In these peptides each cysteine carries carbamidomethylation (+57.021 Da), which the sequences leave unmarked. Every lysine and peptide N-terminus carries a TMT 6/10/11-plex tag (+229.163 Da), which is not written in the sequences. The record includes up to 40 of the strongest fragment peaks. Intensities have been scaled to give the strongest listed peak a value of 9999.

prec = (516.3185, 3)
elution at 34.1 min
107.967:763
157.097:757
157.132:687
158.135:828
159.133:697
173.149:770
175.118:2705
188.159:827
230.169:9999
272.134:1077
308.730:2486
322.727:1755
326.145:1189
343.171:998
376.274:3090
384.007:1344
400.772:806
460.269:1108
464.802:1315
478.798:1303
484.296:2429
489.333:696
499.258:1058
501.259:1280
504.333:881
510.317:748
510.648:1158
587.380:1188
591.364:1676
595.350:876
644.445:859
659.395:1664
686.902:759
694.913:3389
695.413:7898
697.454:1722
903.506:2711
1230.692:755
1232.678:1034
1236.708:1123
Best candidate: GKPSQSQK 99%
Modifications: only the fixed ones | Monoisotopic mass: 1545.9447 Da | Matched intensity: 35% | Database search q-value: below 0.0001 | Organism: Mus musculus | Precursor neutral mass: 1545.934 Da
Fragment annotation: intact tag = 230.169; b2²⁺ = 322.727; y1 = 376.274; b5²⁺ = 478.798; y2 = 504.333; prec-H2O³⁺ = 510.317; prec-NH3³⁺ = 510.648; y3 = 591.364; b2 = 644.445; y6 = 903.506

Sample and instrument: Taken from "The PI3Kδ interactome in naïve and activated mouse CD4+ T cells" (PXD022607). Source organism: Mus musculus. The sample: material: CD4+ T cell blasts; extract: streptavidin affinity purification; mixed: p110δ-AviTag vs control pull-down, unstimulated vs TCR-stimulated. Digestion: trypsin. MS/MS on Q Exactive Plus, fragmentation by HCD.